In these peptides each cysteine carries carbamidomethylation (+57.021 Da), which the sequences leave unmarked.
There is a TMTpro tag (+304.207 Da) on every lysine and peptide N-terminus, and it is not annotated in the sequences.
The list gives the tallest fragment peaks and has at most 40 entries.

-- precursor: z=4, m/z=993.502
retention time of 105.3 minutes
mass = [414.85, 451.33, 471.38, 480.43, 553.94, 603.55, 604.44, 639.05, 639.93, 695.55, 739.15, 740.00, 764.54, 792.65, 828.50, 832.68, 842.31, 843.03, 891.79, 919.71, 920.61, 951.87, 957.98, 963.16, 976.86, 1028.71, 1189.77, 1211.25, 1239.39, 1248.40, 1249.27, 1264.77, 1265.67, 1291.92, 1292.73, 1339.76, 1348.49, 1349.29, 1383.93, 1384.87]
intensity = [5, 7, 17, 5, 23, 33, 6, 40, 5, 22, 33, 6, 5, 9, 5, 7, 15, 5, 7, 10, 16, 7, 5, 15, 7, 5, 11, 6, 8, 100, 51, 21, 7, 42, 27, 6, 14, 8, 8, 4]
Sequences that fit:
1. DDPITLFVALSPQGTAQGELFLDDGHTFNYQTR [60%]
2. another sequence or form [40%]
Observed mass: 3969.979 Da
Identified fragments:
| m/z | ion |
|---|---|
| 1248.40 | y(22)++ |
| 1291.92 | y(23)++ |
| 739.15 | b(11)++ |
| 603.55 | b(8)++ |
| 553.94 | b(7)++ |
| 695.55 | b(10)++ |
| 1348.49 | y(24)++ |
| 1239.39 | y(22)-H2O++ or y(22)-NH3++ |
| 1383.93 | y(25)++ |
| 832.68 | y(22)+++ |
| 414.85 | y(6)++ |

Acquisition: The sample was obtained from Homo sapiens. Conditions of this sample: material: retina (macular punch inferior to fovea); mixed in multiplex: post-mortem interval 12 h and 18 h, 7 donors; fraction: high pH fraction 29% acetonitrile. Proteolytic enzyme: trypsin. MS/MS on Orbitrap Eclipse, fragmentation by CID. Fragment tolerance: 0.5 m/z.